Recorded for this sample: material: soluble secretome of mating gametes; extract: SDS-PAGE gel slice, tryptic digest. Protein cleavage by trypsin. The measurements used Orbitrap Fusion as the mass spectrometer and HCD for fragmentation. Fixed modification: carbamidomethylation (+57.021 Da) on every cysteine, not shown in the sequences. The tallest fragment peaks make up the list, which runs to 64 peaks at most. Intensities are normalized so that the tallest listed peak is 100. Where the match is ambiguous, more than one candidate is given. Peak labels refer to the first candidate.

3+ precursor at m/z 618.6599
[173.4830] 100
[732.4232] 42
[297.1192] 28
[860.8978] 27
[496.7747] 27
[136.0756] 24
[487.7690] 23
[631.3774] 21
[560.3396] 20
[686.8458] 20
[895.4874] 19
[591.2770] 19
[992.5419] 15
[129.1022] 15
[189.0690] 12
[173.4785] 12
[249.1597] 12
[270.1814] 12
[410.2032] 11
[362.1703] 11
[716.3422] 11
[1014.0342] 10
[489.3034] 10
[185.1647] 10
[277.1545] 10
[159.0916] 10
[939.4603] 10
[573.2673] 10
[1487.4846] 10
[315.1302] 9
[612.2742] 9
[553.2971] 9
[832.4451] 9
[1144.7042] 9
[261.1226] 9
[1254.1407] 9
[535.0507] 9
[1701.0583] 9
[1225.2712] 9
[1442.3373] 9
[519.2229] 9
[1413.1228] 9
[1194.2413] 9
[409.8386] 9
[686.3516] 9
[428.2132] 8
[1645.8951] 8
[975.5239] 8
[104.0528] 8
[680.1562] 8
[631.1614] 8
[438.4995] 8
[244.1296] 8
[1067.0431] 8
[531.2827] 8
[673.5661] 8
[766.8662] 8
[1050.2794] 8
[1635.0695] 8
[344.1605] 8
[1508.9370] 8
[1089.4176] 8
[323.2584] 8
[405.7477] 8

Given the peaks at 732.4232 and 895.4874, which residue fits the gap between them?
gap=163.0642; residue=tyrosine (Y); residue mass=163.0633

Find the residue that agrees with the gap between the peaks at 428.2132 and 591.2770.
The interval measures 163.0638 and matches tyrosine (Y), residue mass 163.0633.

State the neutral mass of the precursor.
Neutral mass: 1852.958 Da; formula: (m/z − 1.00728) × 3.

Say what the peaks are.
489.3034  y5
560.3396  y6 +A
631.3774  y7 +A
732.4232  y8 +T
895.4874  y9 +Y
992.5419  y10 +P
496.7747  y10++
315.1302  b3 +EGQ
428.2132  b4 +I
591.2770  b5 +Y
129.1022  y1-H2O
487.7690  y10-H2O++
531.2827  y11-H2O++
297.1192  b3-H2O
410.2032  b4-H2O
573.2673  b5-H2O
686.3516  b6-H2O
244.1296  internal TAA
344.1605  internal PYT-H2O
362.1703  internal PYT
136.0756  Imm-Y

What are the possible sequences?
EGQIYLASPYTAAASALK (firm)

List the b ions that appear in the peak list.
b3, b4 and b5.

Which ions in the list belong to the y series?
y5, y6, y7, y8, y9 and y10.